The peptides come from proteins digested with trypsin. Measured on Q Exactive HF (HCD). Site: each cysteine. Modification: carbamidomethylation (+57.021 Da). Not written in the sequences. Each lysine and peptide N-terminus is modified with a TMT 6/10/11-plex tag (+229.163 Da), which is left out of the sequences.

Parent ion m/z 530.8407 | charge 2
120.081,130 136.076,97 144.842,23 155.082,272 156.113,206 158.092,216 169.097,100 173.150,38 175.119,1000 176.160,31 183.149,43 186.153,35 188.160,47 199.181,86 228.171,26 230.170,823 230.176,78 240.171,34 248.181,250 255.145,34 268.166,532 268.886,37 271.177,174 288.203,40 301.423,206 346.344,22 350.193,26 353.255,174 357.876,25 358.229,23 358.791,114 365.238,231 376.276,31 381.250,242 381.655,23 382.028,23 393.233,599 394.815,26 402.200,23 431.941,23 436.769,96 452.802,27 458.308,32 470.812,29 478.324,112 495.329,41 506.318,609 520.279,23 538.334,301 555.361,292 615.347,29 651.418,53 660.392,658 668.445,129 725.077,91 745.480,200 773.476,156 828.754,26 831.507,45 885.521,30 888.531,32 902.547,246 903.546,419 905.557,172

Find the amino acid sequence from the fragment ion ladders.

The precursor sits at m/z 530.8407 with charge 2+, so the neutral mass is 1059.667 Da.

Take water plus a proton (19.018) as the start and read the y series from the C-terminus:
y1 175.119: +156.101 = R
y2 288.203: +113.084 = L/I
y4 458.308: +170.105 = perhaps A + V, or G + L/I (order unknown)
y5 555.361: +97.053 = P
y6 668.445: +113.084 = L/I
From the end of the y ladder to the whole peptide (MH+): 392.23 = Y with the terminal +229.16

b series, read from the N-terminus, beginning at a proton (1.007):
b1 393.233: +392.226 = Y with the terminal +229.16
b2 506.318: +113.085 = L/I
b4 660.392: +154.074 = perhaps G + P (order unknown)
b5 773.476: +113.084 = L/I
Whole peptide (MH+, less water) minus the last b ion: 269.19 = perhaps L/I + R (order unknown)

Given the precursor mass, the b ion at 660.392 and the y ion at 458.308 break bonds that are 57.02 apart: G

The matched peptide reads YLPGLLR and has a calculated mass of 1059.664 Da. Telling L from I takes more than these masses.

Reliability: near certain, 98%
Labelled peaks: y_1 175.12, y_2 288.20, y_4 458.31, y_5 555.36, y_6 668.45, b_1 393.23, b_2 506.32, b_4 660.39, b_5 773.48, y_1-NH3 158.09, y_2-NH3 271.18, y_5-NH3 538.33, y_6-NH3 651.42, a_1 365.24, a_2 478.32, a_5 745.48, internal PG 155.08, internal LPG 268.17, internal LPGL 381.25, immonium Y 136.08, intact tag 230.17